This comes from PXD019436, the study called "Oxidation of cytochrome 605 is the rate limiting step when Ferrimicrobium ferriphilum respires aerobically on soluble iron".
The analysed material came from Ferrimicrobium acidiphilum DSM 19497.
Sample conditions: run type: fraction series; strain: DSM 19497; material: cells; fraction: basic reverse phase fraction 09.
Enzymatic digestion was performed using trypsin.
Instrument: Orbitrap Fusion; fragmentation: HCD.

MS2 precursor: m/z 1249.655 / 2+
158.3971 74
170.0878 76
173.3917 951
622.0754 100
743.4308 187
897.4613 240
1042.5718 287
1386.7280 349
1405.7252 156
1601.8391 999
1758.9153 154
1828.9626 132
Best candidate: EILGEQAGVPVFSEPTTPVEVATK
ID confidence: uncertain, 60%
Observed mass: 2497.295 Da
Annotated peaks: 743.4308 (y7); 897.4613 (b9); 1042.5718 (y10); 1405.7252 (y13); 1601.8391 (y15); 1828.9626 (y18)